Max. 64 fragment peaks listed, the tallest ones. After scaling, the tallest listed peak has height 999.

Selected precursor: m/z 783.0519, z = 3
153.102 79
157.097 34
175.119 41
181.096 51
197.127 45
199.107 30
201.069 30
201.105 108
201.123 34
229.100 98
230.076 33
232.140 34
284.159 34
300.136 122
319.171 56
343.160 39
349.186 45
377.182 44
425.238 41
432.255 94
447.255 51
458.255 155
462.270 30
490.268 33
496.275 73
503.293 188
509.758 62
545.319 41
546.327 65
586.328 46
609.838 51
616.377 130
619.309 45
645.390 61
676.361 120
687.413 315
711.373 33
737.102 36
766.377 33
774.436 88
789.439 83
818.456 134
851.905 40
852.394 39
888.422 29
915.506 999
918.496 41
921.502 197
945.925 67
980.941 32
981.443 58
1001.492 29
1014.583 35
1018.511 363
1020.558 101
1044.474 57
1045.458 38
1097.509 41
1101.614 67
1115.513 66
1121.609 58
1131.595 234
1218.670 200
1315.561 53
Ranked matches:
- GVGYIEFYDAMSVPMAIALSGR, 0.99
Formula: C106H163N25O31S2; Calculated monoisotopic mass: 2346.1388 Da; Precursor error: -2.1 ppm; Bond coverage: 18 of 21; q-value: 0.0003; Order not shown by the fragments: G1-V2, G3-Y4, Y8-D9
What each peak is: 157.10 (b2), 175.12 (y1), 197.13 (VP internal), 201.11 (PM-28 internal), 201.12 (LS internal), 229.10 (PM internal), 232.14 (y2), 284.16 (SVP internal), 300.14 (PMA internal), 319.17 (y3), 349.19 (a4), 377.18 (b4), 432.26 (y4), 458.26 (y9^2), 462.27 (a5), 490.27 (b5), 503.29 (y5), 616.38 (y6), 619.31 (b6), 687.41 (y7), 766.38 (b7), 818.46 (y8), 915.51 (y9), 1014.58 (y10), 1044.47 (b9), 1101.61 (y11), 1115.51 (b10), 1315.56 (b12-18)
Likely co-fragmented peptide: RLFQMINDLPTVFEVVTGAAK [z=3] - 447.26 (y5), 545.32 (b4), 546.33 (y6), 645.39 (y7), 676.36 (b5), 774.44 (y8), 789.44 (b6), 921.50 (y9), 1018.51 (b8), 1131.60 (b9), 1218.67 (y12)

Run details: The material is from Nicotiana benthamiana. Sample details: material: leaf; treatment: vehicle (DMSO). The peptides come from proteins digested with trypsin. Precursors were fragmented using HCD; instrument: Q Exactive.